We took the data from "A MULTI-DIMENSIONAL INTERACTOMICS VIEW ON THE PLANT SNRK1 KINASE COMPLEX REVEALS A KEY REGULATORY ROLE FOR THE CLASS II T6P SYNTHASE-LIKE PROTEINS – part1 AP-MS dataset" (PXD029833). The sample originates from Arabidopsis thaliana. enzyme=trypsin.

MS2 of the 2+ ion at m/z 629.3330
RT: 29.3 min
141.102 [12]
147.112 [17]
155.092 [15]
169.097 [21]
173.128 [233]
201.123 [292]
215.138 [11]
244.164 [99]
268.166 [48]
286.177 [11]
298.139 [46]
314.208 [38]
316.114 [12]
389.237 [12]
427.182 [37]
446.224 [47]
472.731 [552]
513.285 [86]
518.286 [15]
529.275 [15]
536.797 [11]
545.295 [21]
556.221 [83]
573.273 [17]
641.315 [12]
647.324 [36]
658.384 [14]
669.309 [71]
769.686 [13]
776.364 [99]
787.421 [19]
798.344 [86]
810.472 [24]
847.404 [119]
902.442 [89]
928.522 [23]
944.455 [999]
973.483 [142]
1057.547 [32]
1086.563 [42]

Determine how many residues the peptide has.
11 amino acid residues.

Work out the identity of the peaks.
147.112,y(1)
389.237,y(3)
518.286,y(4)
647.324,y(5)
776.364,y(6)
847.404,y(7)
944.455,y(8)
472.731,y(8)^2+
1057.547,y(9)
529.275,y(9)^2+
201.123,b(2)
314.208,b(3)
173.128,a(2)
141.102,internal-PA-28
169.097,internal-PA
298.139,internal-PAE
427.182,internal-PAEE
556.221,internal-PAEEE
669.309,internal-PAEEEL

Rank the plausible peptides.
SLIPAEEELEK
How sure: confident, 99%

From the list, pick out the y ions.
y1, y3, y4, y5, y6, y7, y8 and y9.

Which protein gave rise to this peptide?
UTP:RNA uridylyltransferase 1 (URT1, O64642), residues 444 to 454; the same sequence is also encoded elsewhere (other genes: 3).

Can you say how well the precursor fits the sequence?
Compared with the calculated m/z (629.3323), the error amounts to +1.2 ppm.

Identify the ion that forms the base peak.
At m/z 944.455 the ion is y(8), which denotes the last 8 residues (PAEEELEK), charge 1+.